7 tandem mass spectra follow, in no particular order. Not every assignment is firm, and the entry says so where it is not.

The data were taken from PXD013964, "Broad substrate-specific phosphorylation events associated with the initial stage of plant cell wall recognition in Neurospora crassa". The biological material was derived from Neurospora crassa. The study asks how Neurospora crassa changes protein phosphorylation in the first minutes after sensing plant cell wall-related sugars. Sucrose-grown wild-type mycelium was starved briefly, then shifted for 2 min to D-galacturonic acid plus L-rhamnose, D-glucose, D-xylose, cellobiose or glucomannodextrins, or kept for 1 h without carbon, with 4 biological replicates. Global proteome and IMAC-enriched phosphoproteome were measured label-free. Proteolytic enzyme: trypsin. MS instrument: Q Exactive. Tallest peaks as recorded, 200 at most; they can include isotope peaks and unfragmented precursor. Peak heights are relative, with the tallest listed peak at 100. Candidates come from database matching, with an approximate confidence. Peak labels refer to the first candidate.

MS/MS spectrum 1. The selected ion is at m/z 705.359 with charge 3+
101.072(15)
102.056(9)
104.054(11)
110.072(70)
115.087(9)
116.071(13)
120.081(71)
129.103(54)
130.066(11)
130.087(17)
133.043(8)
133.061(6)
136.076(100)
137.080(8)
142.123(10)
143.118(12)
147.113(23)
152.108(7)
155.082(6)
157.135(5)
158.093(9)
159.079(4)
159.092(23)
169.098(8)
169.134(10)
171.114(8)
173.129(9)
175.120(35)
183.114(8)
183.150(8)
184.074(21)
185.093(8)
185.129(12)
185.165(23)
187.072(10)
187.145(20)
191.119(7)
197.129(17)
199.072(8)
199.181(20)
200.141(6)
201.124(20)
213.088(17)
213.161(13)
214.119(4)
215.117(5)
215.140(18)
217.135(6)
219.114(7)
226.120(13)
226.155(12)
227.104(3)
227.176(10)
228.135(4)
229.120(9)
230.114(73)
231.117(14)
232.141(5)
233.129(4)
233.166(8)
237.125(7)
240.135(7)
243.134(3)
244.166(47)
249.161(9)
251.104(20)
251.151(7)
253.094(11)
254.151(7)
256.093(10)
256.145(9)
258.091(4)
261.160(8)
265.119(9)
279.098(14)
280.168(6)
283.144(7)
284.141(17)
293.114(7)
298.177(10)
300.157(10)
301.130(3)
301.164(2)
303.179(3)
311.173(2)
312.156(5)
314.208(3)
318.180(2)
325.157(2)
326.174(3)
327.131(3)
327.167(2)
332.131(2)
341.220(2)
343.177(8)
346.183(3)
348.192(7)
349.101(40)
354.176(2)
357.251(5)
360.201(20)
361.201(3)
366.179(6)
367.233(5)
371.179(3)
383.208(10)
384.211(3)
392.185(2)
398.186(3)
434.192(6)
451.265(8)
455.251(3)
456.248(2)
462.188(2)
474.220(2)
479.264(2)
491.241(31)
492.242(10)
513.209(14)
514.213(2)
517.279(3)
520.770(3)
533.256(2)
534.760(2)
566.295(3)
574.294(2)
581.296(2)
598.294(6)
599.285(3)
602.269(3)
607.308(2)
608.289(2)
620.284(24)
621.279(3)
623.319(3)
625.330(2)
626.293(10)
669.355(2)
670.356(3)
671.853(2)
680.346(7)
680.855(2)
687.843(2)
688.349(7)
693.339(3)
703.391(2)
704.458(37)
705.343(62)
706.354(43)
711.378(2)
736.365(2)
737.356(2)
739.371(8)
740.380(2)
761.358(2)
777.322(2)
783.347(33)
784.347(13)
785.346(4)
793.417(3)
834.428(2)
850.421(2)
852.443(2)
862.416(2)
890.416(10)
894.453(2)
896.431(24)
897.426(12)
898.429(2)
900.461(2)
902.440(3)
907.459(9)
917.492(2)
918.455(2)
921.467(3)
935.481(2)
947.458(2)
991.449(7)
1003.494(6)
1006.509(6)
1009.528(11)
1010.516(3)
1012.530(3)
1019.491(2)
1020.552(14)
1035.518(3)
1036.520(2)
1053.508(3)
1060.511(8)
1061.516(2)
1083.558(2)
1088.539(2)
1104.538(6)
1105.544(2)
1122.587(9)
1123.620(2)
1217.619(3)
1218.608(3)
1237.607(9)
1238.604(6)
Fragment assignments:
  175.120 y1 +R
  232.141 y2 +G
  303.179 y3 +A
  360.201 y4 +G
  491.241 y5 +M
  620.284 y6 +E
  783.347 y7 +Y
  896.431 y8 +I
  1009.528 y9 +I
  1122.587 y10 +L
  687.843 y12(2+) +HD
  215.140 b2 +LT
  739.371 b6
  991.449 b8 +HD
  1104.538 b9 +L
  1217.619 b10 +I
  158.093 y1-17
  215.117 y2-17
  343.177 y4-17
  474.220 y5-17
  602.269 y6-18
  197.129 b2-18
  298.177 b3-18
  187.145 a2
  711.378 a6
  366.179 internal-HDL
  398.186 internal-PYH
  479.264 internal-HDLI
  513.209 internal-PYHD
  626.293 internal-PYHDL
  102.056 imm(E)
  104.054 imm(M)
  110.072 imm(H)
  136.076 imm(Y)
  137.080 imm(Y) isotope
  361.201 y4 isotope
  492.242 y5 isotope
  514.213 internal-PYHD isotope
  688.349 y12(2+) isotope
  740.380 b6 isotope
  784.347 y7 isotope
  785.346 y7 2nd isotope
  1105.544 b9 isotope
Top candidate: LTTYPYHDLIIYEMGAGR picked at isotope +1 0.99
Share of listed intensity explained: 30%
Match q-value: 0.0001
Protein match: Protein arginine methyltransferase NDUFAF7 (NCU02565, Q7SHQ0)
Location: 201-218
Measured neutral mass: 2113.055 Da (M+1 peak)

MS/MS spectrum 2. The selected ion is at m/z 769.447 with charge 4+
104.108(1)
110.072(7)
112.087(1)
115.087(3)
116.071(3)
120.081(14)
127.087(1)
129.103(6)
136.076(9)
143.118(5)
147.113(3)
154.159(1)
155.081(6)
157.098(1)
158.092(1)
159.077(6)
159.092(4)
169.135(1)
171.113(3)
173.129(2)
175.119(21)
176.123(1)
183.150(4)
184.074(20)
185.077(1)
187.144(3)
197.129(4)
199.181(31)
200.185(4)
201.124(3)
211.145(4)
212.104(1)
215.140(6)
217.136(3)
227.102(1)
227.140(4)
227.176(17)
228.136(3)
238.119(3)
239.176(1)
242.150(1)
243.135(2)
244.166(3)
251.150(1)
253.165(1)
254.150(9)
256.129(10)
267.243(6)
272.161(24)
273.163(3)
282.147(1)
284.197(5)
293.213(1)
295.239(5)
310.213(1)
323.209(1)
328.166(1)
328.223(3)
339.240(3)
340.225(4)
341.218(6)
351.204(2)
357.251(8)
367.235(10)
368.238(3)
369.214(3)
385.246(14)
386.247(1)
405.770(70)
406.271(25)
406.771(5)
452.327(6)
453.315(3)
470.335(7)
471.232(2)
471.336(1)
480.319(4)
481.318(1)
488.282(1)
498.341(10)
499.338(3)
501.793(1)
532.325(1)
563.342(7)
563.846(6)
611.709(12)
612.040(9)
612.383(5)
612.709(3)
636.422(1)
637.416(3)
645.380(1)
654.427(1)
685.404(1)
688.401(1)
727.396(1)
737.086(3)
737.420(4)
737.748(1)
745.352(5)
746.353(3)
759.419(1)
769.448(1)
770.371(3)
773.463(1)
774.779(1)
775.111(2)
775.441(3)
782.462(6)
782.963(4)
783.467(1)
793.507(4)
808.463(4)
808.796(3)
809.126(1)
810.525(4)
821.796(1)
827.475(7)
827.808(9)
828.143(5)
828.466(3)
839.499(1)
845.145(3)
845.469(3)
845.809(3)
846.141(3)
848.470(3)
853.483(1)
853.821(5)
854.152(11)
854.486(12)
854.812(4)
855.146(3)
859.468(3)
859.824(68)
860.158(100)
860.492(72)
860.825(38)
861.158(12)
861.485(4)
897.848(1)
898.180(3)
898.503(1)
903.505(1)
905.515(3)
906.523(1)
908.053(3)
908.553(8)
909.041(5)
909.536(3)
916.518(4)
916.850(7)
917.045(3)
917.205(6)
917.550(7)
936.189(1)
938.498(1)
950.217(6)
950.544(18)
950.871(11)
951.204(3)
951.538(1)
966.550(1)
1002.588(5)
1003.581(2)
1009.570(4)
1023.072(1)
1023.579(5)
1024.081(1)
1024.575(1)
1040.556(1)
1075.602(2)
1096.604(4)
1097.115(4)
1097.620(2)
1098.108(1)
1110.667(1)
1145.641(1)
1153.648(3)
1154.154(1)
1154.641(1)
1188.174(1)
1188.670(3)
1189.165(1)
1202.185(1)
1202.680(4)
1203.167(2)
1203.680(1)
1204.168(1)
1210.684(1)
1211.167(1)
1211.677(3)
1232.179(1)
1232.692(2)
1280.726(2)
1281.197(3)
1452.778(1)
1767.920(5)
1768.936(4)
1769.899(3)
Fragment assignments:
  175.119 y1 +R
  498.341 y4 +PLL
  810.525 y7 +GVR
  405.770 y7(2+)
  563.342 y10(2+) +VTN[Deamidated]
  782.462 y14(2+)
  917.045 y16(2+) +LR
  611.709 y16(3+)
  737.086 y19(3+) +FND
  774.779 y20(3+) +L
  808.463 y21(3+) +T
  827.475 y22(3+) +G
  916.518 y25(3+) +GLP
  950.217 y26(3+) +T
  227.176 b2 +LL
  328.223 b3 +T
  385.246 b4 +G
  1075.602 b20(2+)
  1211.167 b23(2+) +N[Deamidated]GV
  859.824 b24(3+) +R
  158.092 y1-17
  637.416 y5-17
  793.507 y7-17
  1009.570 y9-17
  773.463 y14-18(2+)
  908.053 y16-18(2+)
  908.553 y16-17(2+)
  1023.072 y18-17(2+)
  1096.604 y19-17(2+)
  1203.167 y21-18(2+)
  1232.179 y22-17(2+)
  310.213 b3-18
  367.235 b4-18
  480.319 b5-18
  966.550 b18-18(2+)
  1202.185 b23-18(2+)
  1202.680 b23-17(2+)
  1280.726 b24-17(2+)
  199.181 a2
  357.251 a4
  769.448 prec(4+)
  127.087 internal-PG-28
  129.103 internal-GV-28
  143.118 internal-GL-28
  155.081 internal-PG
  157.098 internal-GV
  159.077 internal-TG
  169.135 internal-PV-28
  171.113 internal-GL
  173.129 internal-VT-28
  183.150 internal-LP-28
  187.144 internal-LT-28
  197.129 internal-PV
  201.124 internal-VT
  211.145 internal-LP
  215.140 internal-LT
  238.119 internal-PGT-18
  243.135 internal-LE
  254.150 internal-LTG-18
  256.129 internal-PGT
  272.161 internal-LTG
  369.214 internal-TGLP
  112.087 imm(R-17)
  120.081 imm(F)
  176.123 y1 isotope
  200.185 a2 isotope
  273.163 internal-LTG isotope
  368.238 b4-18 isotope
  386.247 b4 isotope
  406.271 y7(2+) isotope
  406.771 y7(2+) 2nd isotope
  481.318 b5-18 isotope
  563.846 y10(2+) isotope
  612.040 y16(3+) isotope
  737.420 y19(3+) isotope
  737.748 y19(3+) 2nd isotope
  775.111 y20(3+) isotope
  775.441 y20(3+) 2nd isotope
  782.963 y14(2+) isotope
  783.467 y14(2+) 2nd isotope
  808.796 y21(3+) isotope
  809.126 y21(3+) 2nd isotope
  827.808 y22(3+) isotope
  828.143 y22(3+) 2nd isotope
  860.158 b24(3+) isotope
  860.492 b24(3+) 2nd isotope
  860.825 b24(3+) 3rd isotope
  916.850 y25(3+) isotope
  950.544 y26(3+) isotope
  950.871 y26(3+) 2nd isotope
  951.204 y26(3+) 3rd isotope
  1097.115 y19-17(2+) isotope
  1097.620 y19-17(2+) 2nd isotope
  1211.677 b23(2+) isotope
Top candidate: LLTGLPGTLFNDLRPVLEVTN[Deamidated]GVRPLLR 0.98
Share of listed intensity explained: 72%
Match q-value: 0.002
Protein match: phosphoserine phosphatase (NCU02004, Q7SFM8)
Location: 331-358
Measured neutral mass: 3073.759 Da

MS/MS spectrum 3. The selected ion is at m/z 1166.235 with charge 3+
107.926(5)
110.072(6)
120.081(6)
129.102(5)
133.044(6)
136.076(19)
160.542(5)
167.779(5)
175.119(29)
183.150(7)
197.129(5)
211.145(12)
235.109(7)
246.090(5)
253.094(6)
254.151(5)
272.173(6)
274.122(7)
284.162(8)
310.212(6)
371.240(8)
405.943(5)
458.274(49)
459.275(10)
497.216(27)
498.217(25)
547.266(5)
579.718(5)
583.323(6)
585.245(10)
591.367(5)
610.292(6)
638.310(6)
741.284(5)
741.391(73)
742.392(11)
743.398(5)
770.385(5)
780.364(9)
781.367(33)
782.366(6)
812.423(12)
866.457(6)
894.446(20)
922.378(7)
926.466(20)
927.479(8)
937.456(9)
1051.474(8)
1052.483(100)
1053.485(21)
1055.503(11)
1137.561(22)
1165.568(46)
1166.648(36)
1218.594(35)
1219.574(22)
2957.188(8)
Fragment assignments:
  175.119 y1 +R
  371.240 y3 +PV
  458.274 y4 +S
  741.391 y7 +PAD
  812.423 y8 +A
  926.466 y9 +N
  1055.503 y10 +E
  1218.594 y11 +Y
  866.457 y16(2+)
  235.109 b2 +AY
  922.378 b8
  937.456 y17-18(2+)
  1165.568 prec(3+)
  183.150 internal-PL-28
  197.129 internal-PV
  211.145 internal-PL
  274.122 internal-C[Carbamidomethyl]I
  284.162 internal-SPV
  310.212 internal-PLV
  583.323 internal-PLVC[Carbamidomethyl]I
  133.044 imm(C(cam))
  136.076 imm(Y)
  459.275 y4 isotope
  742.392 y7 isotope
  743.398 y7 2nd isotope
Top candidate: AYSDQELDATVTPLVC[Carbamidomethyl]IISSIYENAPADSPVR picked at isotope +2 0.90
Share of listed intensity explained: 48%
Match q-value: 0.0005
Protein match: RIC8 (ric8, Q7SD74)
Location: 274-305
Measured neutral mass: 3495.683 Da (M+2 peak)

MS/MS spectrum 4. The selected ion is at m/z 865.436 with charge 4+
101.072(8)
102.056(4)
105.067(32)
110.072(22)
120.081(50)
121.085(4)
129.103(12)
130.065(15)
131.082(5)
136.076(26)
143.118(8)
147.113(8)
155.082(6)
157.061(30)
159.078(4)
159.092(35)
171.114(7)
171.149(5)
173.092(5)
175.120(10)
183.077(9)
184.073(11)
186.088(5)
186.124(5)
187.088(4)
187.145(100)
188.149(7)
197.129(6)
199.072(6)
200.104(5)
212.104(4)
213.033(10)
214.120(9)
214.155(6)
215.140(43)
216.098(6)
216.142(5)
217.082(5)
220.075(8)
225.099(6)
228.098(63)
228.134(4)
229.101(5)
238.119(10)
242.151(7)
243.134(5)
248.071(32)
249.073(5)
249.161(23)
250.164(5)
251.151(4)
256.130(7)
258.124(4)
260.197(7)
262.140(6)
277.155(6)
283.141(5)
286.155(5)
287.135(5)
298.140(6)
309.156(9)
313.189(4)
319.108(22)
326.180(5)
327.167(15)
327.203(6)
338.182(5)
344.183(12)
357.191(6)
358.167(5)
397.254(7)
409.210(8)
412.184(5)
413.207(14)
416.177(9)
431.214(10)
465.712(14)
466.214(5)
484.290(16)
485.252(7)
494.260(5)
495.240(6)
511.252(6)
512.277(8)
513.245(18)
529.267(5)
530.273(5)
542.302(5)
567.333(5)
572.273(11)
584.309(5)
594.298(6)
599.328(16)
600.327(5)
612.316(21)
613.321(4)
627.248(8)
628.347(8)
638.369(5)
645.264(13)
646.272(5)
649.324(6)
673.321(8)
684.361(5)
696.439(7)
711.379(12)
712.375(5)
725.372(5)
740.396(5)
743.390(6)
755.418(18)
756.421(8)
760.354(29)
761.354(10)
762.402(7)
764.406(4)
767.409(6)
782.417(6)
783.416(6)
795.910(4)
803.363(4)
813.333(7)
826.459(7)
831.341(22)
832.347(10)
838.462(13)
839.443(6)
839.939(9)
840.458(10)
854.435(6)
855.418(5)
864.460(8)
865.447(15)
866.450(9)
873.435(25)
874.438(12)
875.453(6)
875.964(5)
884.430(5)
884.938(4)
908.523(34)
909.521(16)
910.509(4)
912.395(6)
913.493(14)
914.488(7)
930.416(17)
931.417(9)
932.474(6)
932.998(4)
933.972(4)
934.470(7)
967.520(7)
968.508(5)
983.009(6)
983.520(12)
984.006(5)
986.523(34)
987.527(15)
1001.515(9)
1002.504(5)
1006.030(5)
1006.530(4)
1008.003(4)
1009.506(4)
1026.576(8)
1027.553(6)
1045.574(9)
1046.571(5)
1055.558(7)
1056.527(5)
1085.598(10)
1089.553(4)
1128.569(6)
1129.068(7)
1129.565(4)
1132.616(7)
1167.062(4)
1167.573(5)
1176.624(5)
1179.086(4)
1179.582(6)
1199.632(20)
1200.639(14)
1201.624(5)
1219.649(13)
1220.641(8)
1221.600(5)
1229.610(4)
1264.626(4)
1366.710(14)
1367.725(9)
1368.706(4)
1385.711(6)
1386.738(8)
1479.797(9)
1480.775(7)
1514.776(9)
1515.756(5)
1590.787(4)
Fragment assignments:
  147.113 y1 +K
  260.197 y2 +I
  397.254 y3 +H
  484.290 y4 +S
  696.439 y6 +LV
  908.523 y8 +PD
  1045.574 y9 +H
  1132.616 y10 +S
  1219.649 y11 +S
  1366.710 y12 +F
  1479.797 y13 +L
  740.396 y13(2+)
  839.939 y15(2+) +AQ
  875.453 y16(2+) +A
  932.474 y17(2+) +N
  983.009 y18(2+) +T
  1056.527 y19(2+) +F
  1128.569 y21(2+) +GS
  1179.086 y22(2+) +T
  248.071 b2 +SC[Carbamidomethyl]
  319.108 b3 +A
  645.264 b7
  831.341 b8 +W
  930.416 b9 +V
  129.103 y1-18
  1027.553 y9-18
  1201.624 y11-18
  795.910 y14-17(2+)
  627.248 b7-18
  813.333 b8-18
  912.395 b9-18
  220.075 a2
  238.119 internal-PGT-18
  256.130 internal-PGT
  287.135 internal-TNA
  313.189 internal-AQL
  327.167 internal-APGT
  338.182 internal-SHI
  357.191 internal-AWV
  513.245 internal-PGTAW
  612.316 internal-PGTAWV
  101.072 imm(Q)
  110.072 imm(H)
  120.081 imm(F)
  159.092 imm(W)
  121.085 imm(F) isotope
  249.073 b2 isotope
  613.321 internal-PGTAWV isotope
  646.272 b7 isotope
  832.347 b8 isotope
  909.521 y8 isotope
  931.417 b9 isotope
  1046.571 y9 isotope
  1129.068 y21(2+) isotope
  1129.565 y21(2+) 2nd isotope
  1179.582 y22(2+) isotope
  1367.725 y12 isotope
Top candidate: SC[Carbamidomethyl]APGTAWVVATGSFTNAAQLFSSHPDLVSHIK picked at isotope +2 0.95
Share of listed intensity explained: 32%
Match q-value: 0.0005
Protein match: Uridine nucleosidase Urh1 (NCU02055, Q7SDE3)
Location: 124-156
Measured neutral mass: 3457.715 Da (M+2 peak)

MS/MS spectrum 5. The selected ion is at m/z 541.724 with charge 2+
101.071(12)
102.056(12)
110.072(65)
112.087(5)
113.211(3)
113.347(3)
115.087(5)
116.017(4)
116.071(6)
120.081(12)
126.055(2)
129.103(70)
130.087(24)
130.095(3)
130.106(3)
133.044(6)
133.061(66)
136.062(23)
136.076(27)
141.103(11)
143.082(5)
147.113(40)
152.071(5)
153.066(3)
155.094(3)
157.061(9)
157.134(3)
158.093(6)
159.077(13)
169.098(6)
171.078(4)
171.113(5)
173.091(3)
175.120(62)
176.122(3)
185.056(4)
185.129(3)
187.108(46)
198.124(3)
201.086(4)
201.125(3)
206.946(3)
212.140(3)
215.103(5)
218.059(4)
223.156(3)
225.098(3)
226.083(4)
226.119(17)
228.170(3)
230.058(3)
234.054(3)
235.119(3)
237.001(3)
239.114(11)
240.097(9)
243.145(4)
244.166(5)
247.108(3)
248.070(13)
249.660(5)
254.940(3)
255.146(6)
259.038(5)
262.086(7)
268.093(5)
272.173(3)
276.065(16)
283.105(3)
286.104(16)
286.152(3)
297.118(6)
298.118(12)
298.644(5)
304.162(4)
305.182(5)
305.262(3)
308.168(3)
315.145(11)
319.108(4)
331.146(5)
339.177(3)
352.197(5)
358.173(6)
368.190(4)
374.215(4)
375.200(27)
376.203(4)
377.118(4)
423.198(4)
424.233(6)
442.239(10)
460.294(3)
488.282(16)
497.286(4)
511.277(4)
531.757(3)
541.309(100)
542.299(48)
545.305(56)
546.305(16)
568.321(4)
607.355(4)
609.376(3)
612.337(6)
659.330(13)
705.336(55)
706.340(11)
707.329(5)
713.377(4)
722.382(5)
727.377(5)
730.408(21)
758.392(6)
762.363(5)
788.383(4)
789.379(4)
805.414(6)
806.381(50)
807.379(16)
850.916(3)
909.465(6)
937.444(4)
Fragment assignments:
  175.120 y1 +R
  304.162 y2 +E
  375.200 y3 +A
  488.282 y4 +L
  545.305 y5 +G
  705.336 y6 +C[Carbamidomethyl]
  806.381 y7 +T
  276.065 b2 +DC[Carbamidomethyl]
  377.118 b3 +T
  158.093 y1-17
  286.152 y2-18
  358.173 y3-17
  788.383 y7-18
  248.070 a2
  319.108 internal-TC[Carbamidomethyl]G
  331.146 internal-C[Carbamidomethyl]GL
  102.056 imm(E)
  112.087 imm(R-17)
  133.044 imm(C(cam))
  176.122 y1 isotope
  376.203 y3 isotope
  546.305 y5 isotope
  706.340 y6 isotope
  807.379 y7 isotope
Top candidate: DC[Carbamidomethyl]TC[Carbamidomethyl]GLAER picked at isotope +1 0.99
Share of listed intensity explained: 29%
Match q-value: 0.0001
Protein match: Fe-S cluster assembly protein dre2 (dre2, Q871G3)
Location: 248-256
Measured neutral mass: 1081.433 Da (M+1 peak)

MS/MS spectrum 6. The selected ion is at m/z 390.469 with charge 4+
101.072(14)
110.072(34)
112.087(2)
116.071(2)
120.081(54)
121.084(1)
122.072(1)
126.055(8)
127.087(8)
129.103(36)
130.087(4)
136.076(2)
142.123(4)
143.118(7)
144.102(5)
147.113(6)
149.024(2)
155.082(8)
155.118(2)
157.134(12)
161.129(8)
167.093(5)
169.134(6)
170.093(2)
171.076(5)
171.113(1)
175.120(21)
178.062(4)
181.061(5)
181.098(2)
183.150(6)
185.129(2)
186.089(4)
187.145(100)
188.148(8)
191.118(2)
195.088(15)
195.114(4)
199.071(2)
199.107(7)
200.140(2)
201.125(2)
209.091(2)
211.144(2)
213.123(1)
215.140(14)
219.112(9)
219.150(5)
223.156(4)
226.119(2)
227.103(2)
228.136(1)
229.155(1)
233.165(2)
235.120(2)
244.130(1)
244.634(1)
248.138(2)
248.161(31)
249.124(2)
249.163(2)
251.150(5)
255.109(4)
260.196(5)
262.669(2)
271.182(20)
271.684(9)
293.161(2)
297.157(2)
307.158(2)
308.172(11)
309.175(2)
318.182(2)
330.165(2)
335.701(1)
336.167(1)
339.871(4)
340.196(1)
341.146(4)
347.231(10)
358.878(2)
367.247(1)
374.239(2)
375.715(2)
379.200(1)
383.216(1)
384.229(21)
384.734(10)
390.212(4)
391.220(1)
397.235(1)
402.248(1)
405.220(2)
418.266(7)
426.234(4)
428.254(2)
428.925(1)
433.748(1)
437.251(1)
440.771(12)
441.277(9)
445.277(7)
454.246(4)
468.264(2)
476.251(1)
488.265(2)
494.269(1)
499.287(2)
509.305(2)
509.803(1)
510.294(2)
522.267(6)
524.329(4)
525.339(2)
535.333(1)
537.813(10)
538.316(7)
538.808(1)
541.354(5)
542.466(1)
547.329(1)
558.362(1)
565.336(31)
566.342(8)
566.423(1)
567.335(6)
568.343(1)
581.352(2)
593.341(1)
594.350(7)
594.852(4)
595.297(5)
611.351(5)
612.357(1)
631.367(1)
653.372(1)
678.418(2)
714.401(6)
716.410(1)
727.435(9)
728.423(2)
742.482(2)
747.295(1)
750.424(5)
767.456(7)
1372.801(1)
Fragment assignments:
  175.120 y1 +R
  541.354 y4 +PLR
  271.182 y4(2+)
  335.701 y5(2+) +E
  767.456 y6 +P
  384.229 y6(2+)
  440.771 y7(2+) +L
  509.305 y8(2+) +H
  339.871 y8(3+)
  537.813 y9(2+) +G
  358.878 y9(3+)
  594.350 y10(2+) +L
  428.925 y11(3+) +P
  524.329 y4-17
  262.669 y4-17(2+)
  653.372 y5-17
  750.424 y6-17
  375.715 y6-17(2+)
  199.071 b2-17
  255.109 b3-18
  522.267 b6-18
  330.165 b7-18(2+)
  101.072 a1
  308.172 internal-LGH
  367.247 internal-PLR
  593.341 internal-PEPLR
  110.072 imm(H)
  112.087 imm(R-17)
  271.684 y4(2+) isotope
  309.175 internal-LGH isotope
  384.734 y6(2+) isotope
  441.277 y7(2+) isotope
  509.803 y8(2+) isotope
  538.316 y9(2+) isotope
  594.852 y10(2+) isotope
Top candidate: QSGPLGHLPEPLRR picked at isotope +2 0.55; Q[Deamidated]SGPLGHLPEPLRR picked at isotope +1 0.35
Protein match: Glycine cleavage system P protein (NCU02475, Q7SG89)
Location: 582-595
Measured neutral mass: 1557.847 Da (M+2 peak)

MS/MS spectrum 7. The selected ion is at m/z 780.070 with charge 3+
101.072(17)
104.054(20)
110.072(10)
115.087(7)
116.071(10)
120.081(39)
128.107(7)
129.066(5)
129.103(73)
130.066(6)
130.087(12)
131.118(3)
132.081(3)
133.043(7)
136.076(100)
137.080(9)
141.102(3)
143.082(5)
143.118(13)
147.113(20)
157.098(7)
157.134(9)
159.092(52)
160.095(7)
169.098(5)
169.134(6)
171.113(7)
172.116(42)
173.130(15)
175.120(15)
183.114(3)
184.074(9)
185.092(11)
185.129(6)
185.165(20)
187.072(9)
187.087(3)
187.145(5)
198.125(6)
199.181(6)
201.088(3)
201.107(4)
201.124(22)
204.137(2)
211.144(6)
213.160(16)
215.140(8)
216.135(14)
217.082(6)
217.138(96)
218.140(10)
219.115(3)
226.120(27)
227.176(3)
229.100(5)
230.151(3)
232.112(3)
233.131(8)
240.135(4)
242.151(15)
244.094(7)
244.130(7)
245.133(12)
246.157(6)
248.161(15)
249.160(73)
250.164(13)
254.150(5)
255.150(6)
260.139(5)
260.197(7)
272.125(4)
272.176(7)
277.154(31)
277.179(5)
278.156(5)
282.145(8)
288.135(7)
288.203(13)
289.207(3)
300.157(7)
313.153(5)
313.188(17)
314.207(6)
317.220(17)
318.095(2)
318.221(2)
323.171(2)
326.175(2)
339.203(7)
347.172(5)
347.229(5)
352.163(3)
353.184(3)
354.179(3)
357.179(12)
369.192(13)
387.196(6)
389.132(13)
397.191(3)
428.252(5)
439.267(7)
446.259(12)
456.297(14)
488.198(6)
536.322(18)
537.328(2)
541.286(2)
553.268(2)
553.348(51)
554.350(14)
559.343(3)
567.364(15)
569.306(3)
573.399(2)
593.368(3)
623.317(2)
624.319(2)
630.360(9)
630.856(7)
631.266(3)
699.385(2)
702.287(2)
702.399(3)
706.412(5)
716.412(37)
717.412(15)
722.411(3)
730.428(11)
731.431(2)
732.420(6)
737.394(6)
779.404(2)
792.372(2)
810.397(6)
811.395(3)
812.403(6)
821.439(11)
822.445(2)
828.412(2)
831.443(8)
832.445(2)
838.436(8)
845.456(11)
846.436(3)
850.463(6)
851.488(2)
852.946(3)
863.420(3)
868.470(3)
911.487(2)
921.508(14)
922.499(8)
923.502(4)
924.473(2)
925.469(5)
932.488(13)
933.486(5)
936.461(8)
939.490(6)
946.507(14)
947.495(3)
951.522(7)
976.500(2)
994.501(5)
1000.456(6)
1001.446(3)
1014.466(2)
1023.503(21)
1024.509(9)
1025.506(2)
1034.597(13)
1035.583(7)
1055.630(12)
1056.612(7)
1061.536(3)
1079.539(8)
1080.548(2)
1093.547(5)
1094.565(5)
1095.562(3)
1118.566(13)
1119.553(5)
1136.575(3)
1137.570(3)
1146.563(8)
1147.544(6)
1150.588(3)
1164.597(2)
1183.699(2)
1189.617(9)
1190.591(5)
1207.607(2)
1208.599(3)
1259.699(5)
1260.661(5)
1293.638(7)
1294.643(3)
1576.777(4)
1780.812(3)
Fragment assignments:
  147.113 y1 +K
  260.197 y2 +L
  317.220 y3 +G
  446.259 y4 +E
  559.343 y5 +I
  706.412 y6 +F
  821.439 y7 +D
  936.461 y8 +D
  1023.503 y9 +S
  1136.575 y10 +L
  1207.607 y11 +A
  1576.777 y15
  852.946 y16(2+) +K
  277.154 b2 +YL
  129.103 y1-18
  130.087 y1-17
  428.252 y4-18
  1118.566 y10-18
  1119.553 y10-17
  1189.617 y11-18
  1190.591 y11-17
  249.160 a2
  282.145 internal-IEG-18
  300.157 internal-IEG
  318.095 internal-SDD
  357.179 internal-LQD
  101.072 imm(Q)
  120.081 imm(F)
  136.076 imm(Y)
  137.080 imm(Y) isotope
  250.164 a2 isotope
  278.156 b2 isotope
  318.221 y3 isotope
  822.445 y7 isotope
  1024.509 y9 isotope
  1025.506 y9 2nd isotope
  1137.570 y10 isotope
Top candidate: YLLQDKPNGTALSDDFIEGLK picked at isotope +1 0.50; YLLQDKPN[Deamidated]GTALSDDFIEGLK 0.35
Protein match: Amidohydrolase (NCU03605, Q1K7S0)
Location: 239-259
Measured neutral mass: 2337.188 Da (M+1 peak)